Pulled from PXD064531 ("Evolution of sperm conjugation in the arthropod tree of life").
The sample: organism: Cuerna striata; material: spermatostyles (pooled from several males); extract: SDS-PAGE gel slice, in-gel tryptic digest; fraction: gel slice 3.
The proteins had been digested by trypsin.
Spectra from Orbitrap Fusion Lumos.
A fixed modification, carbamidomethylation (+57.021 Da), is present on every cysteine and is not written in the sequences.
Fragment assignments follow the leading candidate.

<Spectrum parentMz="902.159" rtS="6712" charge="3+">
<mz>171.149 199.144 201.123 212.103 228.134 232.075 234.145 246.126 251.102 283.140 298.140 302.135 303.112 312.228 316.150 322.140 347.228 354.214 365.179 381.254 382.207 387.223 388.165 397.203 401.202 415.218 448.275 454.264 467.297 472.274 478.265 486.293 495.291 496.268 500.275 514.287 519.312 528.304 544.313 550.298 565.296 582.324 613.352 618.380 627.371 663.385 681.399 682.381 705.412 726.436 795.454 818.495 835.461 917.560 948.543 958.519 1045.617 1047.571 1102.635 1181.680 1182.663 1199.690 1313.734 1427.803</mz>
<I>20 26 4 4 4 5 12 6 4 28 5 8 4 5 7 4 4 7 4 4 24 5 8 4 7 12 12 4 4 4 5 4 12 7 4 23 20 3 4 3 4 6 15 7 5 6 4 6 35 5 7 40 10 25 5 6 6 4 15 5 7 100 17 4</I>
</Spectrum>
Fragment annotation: 234.145 is y2, 347.228 is y3, 448.275 is y4, 519.312 is y5, 618.380 is y6, 705.412 is y7, 818.495 is y8, 917.560 is y9, 1045.617 is y10, 1102.635 is y11, 1199.690 is y12, 1313.734 is y13, 199.144 is b2, 312.228 is b3, 514.287 is b5, 613.352 is b6, 726.436 is b7, 1047.571 is b10, 1181.680 is y12-18, 1182.663 is y12-17, 381.254 is b4-18, 496.268 is b5-18, 795.454 is b8-18, 958.519 is b9-18, 171.149 is a2, 486.293 is a5, 201.123 is internal-LS, 212.103 is internal-NP, 228.134 is internal-LN, 232.075 is internal-AC, 251.102 is internal-SY, 283.140 is internal-PGQ, 298.140 is internal-LSD-18, 302.135 is internal-SDV, 303.112 is internal-AAC, 316.150 is internal-LSD, 322.140 is internal-SYA, 382.207 is internal-LNPG, 388.165 is internal-CLN, 415.218 is internal-VLSD, 495.291 is internal-PGQVI, 582.324 is internal-PGQVIS
Match: VVLSDVLSYAACLNPGQVISVATLSK, 99%
Modifications: only the fixed ones; Share of listed intensity explained: 84%; Protein: Cytosol aminopeptidase (g.14109, A0A1B6FE83)